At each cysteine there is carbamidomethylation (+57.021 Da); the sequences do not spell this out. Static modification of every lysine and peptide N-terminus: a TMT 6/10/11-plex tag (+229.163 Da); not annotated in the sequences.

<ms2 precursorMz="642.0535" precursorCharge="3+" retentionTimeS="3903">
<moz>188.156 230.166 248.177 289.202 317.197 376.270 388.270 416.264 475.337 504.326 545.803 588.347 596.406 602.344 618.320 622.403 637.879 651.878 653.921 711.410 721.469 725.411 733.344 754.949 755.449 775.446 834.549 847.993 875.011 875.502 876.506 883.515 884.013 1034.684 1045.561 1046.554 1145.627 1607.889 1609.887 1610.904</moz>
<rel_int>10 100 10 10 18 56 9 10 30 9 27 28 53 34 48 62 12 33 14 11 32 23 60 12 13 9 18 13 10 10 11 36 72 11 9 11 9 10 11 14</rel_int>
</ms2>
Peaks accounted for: 376.270 (y1); 475.337 (y2); 622.403 (y3); 721.469 (y4); 834.549 (y5); 596.406 (y6(2+)); 653.921 (y7(2+)); 754.949 (y9(2+)); 317.197 (b1); 416.264 (b2); 618.320 (b4); 733.344 (b5); 545.803 (b6(2+)); 602.344 (b7(2+)); 651.878 (b8(2+)); 725.411 (b9(2+)); 289.202 (a1); 388.270 (a2); 230.166 (tag ion); 755.449 (y9(2+)+i)
Candidate: SVSDDKLVFVK (99%)
Formula: C80[13C]12H153N16[15N]3O24 | Explained intensity: 68% | Bonds covered: 9 of 10 | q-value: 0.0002 | Protein match: Anoctamin-6 (Ano6, Q6P9J9) | Neutral mass: 1923.139 Da | Order not fixed by the main ion series: S3-D4

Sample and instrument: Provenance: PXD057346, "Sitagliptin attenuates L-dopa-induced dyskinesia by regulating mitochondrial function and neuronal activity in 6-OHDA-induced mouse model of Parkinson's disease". The sample originates from Mus musculus. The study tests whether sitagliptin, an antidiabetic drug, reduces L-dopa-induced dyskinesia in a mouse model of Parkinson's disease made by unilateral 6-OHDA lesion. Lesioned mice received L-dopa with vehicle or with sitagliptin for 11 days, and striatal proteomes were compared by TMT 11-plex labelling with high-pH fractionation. Sample conditions: run type: fraction series; material: striatum; mixed conditions: vehicle + L-dopa and sitagliptin + L-dopa; fraction: fraction 11. The peptides result from digestion with trypsin. The spectra come from Orbitrap Exploris 240, and fragmentation was by HCD.